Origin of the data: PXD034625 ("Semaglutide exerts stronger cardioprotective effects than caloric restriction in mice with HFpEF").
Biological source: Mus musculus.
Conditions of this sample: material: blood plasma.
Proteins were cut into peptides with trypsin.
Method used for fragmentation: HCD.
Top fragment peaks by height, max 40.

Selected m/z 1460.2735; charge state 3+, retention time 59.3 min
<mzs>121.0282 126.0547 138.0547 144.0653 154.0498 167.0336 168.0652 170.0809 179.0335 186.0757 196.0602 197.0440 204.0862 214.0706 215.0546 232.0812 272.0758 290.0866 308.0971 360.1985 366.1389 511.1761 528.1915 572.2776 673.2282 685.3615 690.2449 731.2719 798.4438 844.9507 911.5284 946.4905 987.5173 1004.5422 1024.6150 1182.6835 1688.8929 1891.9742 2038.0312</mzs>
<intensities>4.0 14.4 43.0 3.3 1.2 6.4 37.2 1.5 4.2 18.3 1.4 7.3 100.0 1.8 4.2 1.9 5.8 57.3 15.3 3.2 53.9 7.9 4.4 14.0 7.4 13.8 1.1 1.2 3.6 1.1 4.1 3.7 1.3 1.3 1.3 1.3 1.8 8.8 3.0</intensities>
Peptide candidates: {"YTGN(+2689.91)ASALLILPDQGR": "90%"}
Modified residues: an N-glycan of composition HexNAc4Hex5Fuc1NeuGc3 on N4
Precursor error: -0.3 ppm
Explained intensity: 85%
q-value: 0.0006
Source protein: Serine protease inhibitor A3K (Serpina3k, P07759)
Marked peaks:
138.0547	HexNAc fragment oxonium
144.0653	HexNAc fragment oxonium
168.0652	HexNAc-2H2O oxonium
186.0757	HexNAc-H2O oxonium
204.0862	HexNAc oxonium
290.0866	NeuGc-H2O oxonium
308.0971	NeuGc oxonium
360.1985	y3
366.1389	HexHexNAc oxonium
528.1915	Hex2HexNAc oxonium
572.2776	y5
685.3615	y6
798.4438	y7
844.9507	Y0²⁺
911.5284	y8
946.4905	Y1²⁺
987.5173	b10-NH3
1004.5422	b10
1024.6150	y9
1182.6835	y11
1688.8929	Y0
1891.9742	Y1
2038.0312	Y1+Fuc